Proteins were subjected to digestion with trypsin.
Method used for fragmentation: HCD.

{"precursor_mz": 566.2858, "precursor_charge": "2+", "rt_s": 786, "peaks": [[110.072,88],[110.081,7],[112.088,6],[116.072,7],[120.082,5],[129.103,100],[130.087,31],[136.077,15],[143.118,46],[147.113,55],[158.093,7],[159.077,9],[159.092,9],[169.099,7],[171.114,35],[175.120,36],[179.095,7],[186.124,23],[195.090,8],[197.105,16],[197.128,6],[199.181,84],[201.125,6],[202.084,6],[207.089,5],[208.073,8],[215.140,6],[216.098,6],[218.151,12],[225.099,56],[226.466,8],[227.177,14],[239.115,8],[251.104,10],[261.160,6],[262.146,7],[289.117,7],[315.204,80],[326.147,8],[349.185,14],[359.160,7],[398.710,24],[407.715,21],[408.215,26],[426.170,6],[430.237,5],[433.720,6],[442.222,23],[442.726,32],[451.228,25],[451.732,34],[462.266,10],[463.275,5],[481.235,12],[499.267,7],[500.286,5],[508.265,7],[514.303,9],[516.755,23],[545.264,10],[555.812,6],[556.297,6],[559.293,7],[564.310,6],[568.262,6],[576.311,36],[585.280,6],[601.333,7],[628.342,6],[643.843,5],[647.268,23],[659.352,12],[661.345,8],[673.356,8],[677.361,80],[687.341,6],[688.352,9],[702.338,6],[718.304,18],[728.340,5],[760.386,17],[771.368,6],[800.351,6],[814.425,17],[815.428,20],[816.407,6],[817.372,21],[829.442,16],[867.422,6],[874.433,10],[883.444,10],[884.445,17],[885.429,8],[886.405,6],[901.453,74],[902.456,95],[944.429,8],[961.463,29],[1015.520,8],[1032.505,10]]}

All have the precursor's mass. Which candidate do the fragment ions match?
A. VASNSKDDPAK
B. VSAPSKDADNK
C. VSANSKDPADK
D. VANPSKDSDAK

A (VASNSKDDPAK). Totals of matched b and y ions: 15 for A, 6 for B, 9 for C and 7 for D.

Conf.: 0.99
Identified fragments: 129.10 -> y1-H2O; 130.09 -> y1-NH3; 143.12 -> a2; 147.11 -> y1; 171.11 -> b2; 201.13 -> y2-NH3; 218.15 -> y2; 289.12 -> int(SNS); 315.20 -> y3; 359.16 -> int(KDD); 430.24 -> y4; 481.24 -> y9++; 516.76 -> y10++; 545.26 -> y5; 673.36 -> y6; 702.34 -> b7; 760.39 -> y7; 800.35 -> b8-NH3; 817.37 -> b8; 874.43 -> y8; 944.43 -> y9-NH3; 961.46 -> y9; 1032.51 -> y10